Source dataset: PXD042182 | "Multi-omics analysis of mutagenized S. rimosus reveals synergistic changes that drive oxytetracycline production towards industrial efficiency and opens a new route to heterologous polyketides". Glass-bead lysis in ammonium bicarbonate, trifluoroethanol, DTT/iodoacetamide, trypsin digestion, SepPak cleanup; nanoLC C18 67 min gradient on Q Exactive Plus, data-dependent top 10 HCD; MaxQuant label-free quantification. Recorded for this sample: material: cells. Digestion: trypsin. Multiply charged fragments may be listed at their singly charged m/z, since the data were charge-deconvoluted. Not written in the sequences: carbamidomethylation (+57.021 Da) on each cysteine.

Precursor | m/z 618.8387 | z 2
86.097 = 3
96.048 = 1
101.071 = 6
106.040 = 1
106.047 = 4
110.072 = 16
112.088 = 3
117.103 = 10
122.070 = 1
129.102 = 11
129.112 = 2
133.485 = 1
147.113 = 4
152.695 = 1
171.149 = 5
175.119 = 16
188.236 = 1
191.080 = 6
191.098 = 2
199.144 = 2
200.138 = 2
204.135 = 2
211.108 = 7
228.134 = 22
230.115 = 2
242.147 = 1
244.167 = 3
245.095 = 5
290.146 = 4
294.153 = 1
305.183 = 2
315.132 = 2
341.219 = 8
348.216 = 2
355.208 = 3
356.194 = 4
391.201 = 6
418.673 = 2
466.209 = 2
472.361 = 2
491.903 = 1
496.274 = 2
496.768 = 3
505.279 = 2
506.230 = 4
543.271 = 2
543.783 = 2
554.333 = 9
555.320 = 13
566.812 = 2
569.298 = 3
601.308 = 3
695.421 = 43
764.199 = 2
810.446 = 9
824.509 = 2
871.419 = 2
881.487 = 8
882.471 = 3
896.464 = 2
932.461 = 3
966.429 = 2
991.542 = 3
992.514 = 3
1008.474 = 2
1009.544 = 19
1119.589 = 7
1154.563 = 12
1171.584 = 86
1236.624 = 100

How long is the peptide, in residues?
11 residues in total.

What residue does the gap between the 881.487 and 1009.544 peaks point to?
Difference 128.057, in line with glutamine (Q) (residue mass 128.059).

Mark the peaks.
147.113 -> y1; 244.167 -> y2; 341.219 -> y3; 695.421 -> y6; 348.216 -> y6(2+); 810.446 -> y7; 881.487 -> y8; 1009.544 -> y9; 505.279 -> y9(2+); 228.134 -> b2; 356.194 -> b3; 896.464 -> b8; 129.102 -> y1-H2O; 991.542 -> y9-H2O; 992.514 -> y9-NH3; 496.274 -> y9-H2O(2+); 496.768 -> y9-NH3(2+); 1119.589 -> y10-H2O; 211.108 -> b2-NH3; 200.138 -> a2; 315.132 -> int. QAD; 355.208 -> int. PTR; 101.071 -> immonium Q; 112.088 -> immonium R-NH3; 129.112 -> immonium R

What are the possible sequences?
VQQADPTRPPK
Est. probability: 0.99

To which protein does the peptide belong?
Transglycosylase SLT domain-containing protein (SRIMR7_35085, A0ABY3ZAR2), residues 134 to 144.